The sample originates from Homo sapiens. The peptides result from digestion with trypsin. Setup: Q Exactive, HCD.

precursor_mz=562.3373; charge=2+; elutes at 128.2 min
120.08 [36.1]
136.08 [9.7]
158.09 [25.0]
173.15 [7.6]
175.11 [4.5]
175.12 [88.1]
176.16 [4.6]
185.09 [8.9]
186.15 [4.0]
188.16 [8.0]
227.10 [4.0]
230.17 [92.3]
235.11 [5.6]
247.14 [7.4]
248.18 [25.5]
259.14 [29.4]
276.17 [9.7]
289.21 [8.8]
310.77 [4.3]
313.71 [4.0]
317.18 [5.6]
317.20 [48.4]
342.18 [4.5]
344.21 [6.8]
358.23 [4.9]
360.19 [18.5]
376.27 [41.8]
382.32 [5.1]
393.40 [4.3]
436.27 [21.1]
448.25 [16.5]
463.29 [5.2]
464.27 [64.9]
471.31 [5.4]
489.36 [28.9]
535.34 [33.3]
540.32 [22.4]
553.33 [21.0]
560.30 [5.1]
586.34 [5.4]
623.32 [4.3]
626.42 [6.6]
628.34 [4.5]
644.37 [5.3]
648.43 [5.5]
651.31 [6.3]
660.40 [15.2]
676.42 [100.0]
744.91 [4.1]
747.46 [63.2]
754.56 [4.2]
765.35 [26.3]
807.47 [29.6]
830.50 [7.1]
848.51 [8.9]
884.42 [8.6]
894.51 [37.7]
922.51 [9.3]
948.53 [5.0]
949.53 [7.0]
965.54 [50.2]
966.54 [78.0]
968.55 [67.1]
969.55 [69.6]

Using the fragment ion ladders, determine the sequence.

The precursor has m/z 562.3373 and charge 2+, which gives a neutral mass of 1122.660 Da.

Starting from water plus a proton (19.018), the y series reads from the C-terminus:
y1 175.12: +156.10 = R
y2 276.17: +101.05 = T
y4 448.25: +172.08 = maybe A + T; order not shown
y6 660.40: +212.15 = maybe L/I + V; order not shown
y7 807.47: +147.07 = F
Whole peptide (MH+) minus the last y ion: 316.20 = S with the terminal +229.16

b-ion series, N-terminus onward, starting at 1.007 (a proton):
b1 317.20: +316.19 = S with the terminal +229.16
b2 464.27: +147.07 = F
b4 676.42: +212.15 = maybe L/I + V; order not shown
b5 747.46: +71.04 = A
b6 848.51: +101.05 = T
(MH+ - H2O) less the final b ion: 257.15 = maybe R + T; order not shown

These singly charged ions give only part of the sequence: (+229.16)-SF[212.15 Da]ATTR.

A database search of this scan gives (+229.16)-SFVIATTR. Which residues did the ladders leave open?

The gap of 212.15 is VI, calculated 212.152.
Calculated mass 1122.660 Da; observed 1122.660 Da.

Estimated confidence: 0.99
Fragment ions: 120.08 = imm(F) | 158.09 = y1-NH3 | 175.12 = y1 | 230.17 = intact tag | 247.14 = internal FV | 259.14 = y2-NH3 | 276.17 = y2 | 289.21 = a1 | 317.20 = b1 | 360.19 = y3-NH3 | 436.27 = a2 | 448.25 = y4 | 464.27 = b2 | 535.34 = a3 | 553.33 = precursor-H2O++ | 648.43 = a4 | 660.40 = y6 | 676.42 = b4 | 747.46 = b5 | 807.47 = y7 | 830.50 = b6-H2O | 848.51 = b6